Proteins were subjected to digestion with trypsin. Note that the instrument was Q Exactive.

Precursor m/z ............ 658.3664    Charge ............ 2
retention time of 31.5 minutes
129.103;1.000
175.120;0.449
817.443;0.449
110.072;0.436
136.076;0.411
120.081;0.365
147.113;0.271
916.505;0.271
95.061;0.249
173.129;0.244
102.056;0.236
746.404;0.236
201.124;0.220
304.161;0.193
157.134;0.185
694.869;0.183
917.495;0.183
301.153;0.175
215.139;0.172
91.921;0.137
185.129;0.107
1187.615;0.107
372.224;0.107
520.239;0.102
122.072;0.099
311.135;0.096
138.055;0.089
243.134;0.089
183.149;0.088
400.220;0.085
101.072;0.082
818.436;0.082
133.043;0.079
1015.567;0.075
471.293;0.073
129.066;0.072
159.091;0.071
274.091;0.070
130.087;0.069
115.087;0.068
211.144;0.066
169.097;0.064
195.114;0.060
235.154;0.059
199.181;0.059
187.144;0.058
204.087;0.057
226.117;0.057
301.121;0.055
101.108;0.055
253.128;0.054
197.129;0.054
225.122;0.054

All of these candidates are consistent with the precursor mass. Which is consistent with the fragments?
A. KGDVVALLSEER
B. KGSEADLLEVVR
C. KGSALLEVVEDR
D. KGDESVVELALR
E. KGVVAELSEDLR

Option A. Matched b and y fragment ions: 10 for A, 2 for B, 2 for C, 4 for D and 2 for E.

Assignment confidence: 99%
Identified fragments: 101.108: a1, 102.056: immonium E, 169.097: b2-NH3, 175.120: y1, 301.153: b3, 304.161: y2, 372.224: a4, 400.220: b4, 520.239: y4, 746.404: y6, 817.443: y7, 916.505: y8, 1015.567: y9, 1187.615: y11